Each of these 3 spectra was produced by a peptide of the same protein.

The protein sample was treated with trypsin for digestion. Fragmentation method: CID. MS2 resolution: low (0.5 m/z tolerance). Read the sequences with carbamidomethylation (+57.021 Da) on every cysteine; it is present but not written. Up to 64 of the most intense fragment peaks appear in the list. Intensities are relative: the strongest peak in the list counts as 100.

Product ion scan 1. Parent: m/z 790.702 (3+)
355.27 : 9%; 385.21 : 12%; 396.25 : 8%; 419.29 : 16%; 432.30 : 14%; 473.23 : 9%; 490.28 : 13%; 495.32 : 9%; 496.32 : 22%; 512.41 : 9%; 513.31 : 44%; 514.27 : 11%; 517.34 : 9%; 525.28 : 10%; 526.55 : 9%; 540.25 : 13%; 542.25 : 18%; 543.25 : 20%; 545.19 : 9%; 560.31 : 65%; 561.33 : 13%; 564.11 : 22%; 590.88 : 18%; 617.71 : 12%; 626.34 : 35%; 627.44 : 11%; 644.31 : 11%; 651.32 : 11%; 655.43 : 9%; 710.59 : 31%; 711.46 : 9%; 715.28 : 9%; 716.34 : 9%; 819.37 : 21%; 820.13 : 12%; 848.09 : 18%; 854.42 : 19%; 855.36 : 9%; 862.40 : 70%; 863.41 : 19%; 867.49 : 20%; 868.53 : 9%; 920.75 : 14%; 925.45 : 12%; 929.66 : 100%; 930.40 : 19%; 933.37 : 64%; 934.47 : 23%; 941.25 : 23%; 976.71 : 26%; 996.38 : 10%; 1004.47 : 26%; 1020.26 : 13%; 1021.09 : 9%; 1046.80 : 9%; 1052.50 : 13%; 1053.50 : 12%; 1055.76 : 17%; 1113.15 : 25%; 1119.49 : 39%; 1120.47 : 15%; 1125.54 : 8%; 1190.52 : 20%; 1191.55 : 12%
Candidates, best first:
1. KQGAQPGAEGQQADAAEGGEASANK, probability 0.99
What each peak is: 419.29 is y(4); 490.28 is y(5); 862.40 is y(9); 933.37 is y(10); 1004.47 is y(11); 1119.49 is y(12); 560.31 is y(12)(2+); 1190.52 is y(13); 929.66 is y(20)(2+); 385.21 is b(4); 513.31 is b(5); 1052.50 is b(11); 590.88 is b(12)(2+); 626.34 is b(13)(2+); 819.37 is b(17)(2+); 848.09 is b(18)(2+); 976.71 is b(21)(2+); 1055.76 is b(23)(2+); 473.23 is y(5)-NH3; 495.32 is b(5)-H2O; 710.59 is b(15)-H2O(2+); 867.49 is b(9) or b(19)-H2O(2+); 514.27 is b(5) M+1; 863.41 is y(9) M+1; 934.47 is y(10) M+1; 1120.47 is y(12) M+1; 1191.55 is y(13) M+1

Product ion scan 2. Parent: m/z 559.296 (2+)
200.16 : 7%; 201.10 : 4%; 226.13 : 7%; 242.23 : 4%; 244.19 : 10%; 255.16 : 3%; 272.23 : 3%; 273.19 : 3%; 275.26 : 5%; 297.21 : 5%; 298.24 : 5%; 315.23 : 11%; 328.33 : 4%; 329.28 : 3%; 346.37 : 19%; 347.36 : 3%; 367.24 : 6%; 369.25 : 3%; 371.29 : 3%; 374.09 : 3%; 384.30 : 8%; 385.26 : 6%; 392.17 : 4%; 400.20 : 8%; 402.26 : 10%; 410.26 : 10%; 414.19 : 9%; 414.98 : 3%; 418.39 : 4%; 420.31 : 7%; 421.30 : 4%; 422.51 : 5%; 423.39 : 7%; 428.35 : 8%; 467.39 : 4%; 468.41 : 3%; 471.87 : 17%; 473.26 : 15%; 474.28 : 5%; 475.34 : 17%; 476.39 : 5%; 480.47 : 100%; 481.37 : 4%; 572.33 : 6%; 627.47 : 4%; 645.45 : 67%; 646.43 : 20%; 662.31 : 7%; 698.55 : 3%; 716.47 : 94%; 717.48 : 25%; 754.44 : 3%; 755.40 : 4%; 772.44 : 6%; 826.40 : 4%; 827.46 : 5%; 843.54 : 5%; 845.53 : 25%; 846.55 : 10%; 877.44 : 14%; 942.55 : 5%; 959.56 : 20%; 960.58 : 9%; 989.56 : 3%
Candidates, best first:
1. SANEAVAEAKK, probability 0.99
What each peak is: 275.26 is y(2); 346.37 is y(3); 475.34 is y(4); 645.45 is y(6); 716.47 is y(7); 845.53 is y(8); 959.56 is y(9); 480.47 is y(9)(2+); 273.19 is b(3); 402.26 is b(4); 473.26 is b(5); 572.33 is b(6); 772.44 is b(8); 843.54 is b(9); 328.33 is y(3)-H2O; 627.47 is y(6)-H2O; 698.55 is y(7)-H2O; 827.46 is y(8)-H2O; 942.55 is y(9)-NH3; 255.16 is b(3)-H2O; 754.44 is b(8)-H2O; 755.40 is b(8)-NH3; 826.40 is b(9)-NH3; 474.28 is b(5) M+1; 476.39 is y(4) M+1; 646.43 is y(6) M+1; 717.48 is y(7) M+1; 846.55 is y(8) M+1; 960.58 is y(9) M+1

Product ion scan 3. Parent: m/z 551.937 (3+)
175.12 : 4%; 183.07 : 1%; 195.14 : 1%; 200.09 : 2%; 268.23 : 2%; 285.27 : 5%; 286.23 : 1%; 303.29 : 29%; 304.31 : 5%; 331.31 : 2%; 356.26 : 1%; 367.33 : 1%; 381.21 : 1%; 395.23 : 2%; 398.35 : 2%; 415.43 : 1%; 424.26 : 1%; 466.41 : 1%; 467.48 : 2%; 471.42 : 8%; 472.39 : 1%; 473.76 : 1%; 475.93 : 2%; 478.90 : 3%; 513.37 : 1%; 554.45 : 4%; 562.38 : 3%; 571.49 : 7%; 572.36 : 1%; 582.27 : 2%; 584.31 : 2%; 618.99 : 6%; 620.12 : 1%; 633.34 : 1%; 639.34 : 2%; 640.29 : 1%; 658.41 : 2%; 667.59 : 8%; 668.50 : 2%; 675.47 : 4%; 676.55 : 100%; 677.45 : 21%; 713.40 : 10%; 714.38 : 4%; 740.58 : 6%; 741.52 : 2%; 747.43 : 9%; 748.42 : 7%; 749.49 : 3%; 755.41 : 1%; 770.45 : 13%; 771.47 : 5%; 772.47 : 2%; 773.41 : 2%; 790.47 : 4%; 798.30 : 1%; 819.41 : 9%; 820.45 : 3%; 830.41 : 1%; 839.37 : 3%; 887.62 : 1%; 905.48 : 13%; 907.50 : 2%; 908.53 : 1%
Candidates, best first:
1. RAVADAEGHAEEDKR, probability 0.99
What each peak is: 175.12 is y(1); 303.29 is y(2); 747.43 is y(6); 471.42 is y(8)(2+); 571.49 is y(10)(2+); 398.35 is b(4); 584.31 is b(6); 713.40 is b(7); 770.45 is b(8); 907.50 is b(9); 554.45 is b(11)(2+); 618.99 is b(12)(2+); 676.55 is b(13)(2+); 285.27 is y(2)-H2O; 658.41 is y(5)-H2O; 714.38 is b(7) M+1; 771.47 is b(8) M+1; 908.53 is b(9) M+1

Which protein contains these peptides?
Chaperone protein DnaK (dnaK, Q6MNF8, Bdellovibrio bacteriovorus).

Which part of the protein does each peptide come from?
RAVADAEGHAEEDKR (506-520), SANEAVAEAKK (556-566), KQGAQPGAEGQQADAAEGGEASANK (599-623).

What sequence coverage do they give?
8% of the sequence (51 out of 637 residues).